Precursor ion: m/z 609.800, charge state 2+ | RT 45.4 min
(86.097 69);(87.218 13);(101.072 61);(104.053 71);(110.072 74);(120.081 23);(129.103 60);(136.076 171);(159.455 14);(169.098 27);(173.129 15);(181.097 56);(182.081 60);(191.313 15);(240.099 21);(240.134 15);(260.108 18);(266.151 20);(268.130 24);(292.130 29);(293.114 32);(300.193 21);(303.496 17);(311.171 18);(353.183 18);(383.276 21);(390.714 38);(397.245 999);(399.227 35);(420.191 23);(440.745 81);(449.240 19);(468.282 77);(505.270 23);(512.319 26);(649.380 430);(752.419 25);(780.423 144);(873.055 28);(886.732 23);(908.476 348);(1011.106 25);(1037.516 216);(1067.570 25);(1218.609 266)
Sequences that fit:
1) RLIEHMQEY (99%)
Calculated monoisotopic mass: 1217.5863 Da
Bonds covered: 6 of 8
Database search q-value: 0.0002
Precursor neutral mass: 1217.585 Da
Stretches of unproven order: R1-I3
Peak identities:
86.097  immonium L/I
101.072  immonium Q
104.053  immonium M
110.072  immonium H
136.076  immonium Y
182.081  y1
260.108  MQ internal
293.114  y2-H2O
383.276  b3
390.714  b6++
512.319  b4
649.380  b5
752.419  a6
780.423  b6
908.476  b7
1037.516  b8

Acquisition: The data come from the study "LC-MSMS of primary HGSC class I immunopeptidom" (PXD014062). The biological material was derived from Homo sapiens. Sample details: material: ovarian tumor tissue; clinical group: high-grade serous ovarian carcinoma; extract: MHC class I immunoprecipitated peptides (W6/32). Sample preparation did not include digestion with a protease. For these measurements the instrument was Q Exactive HF.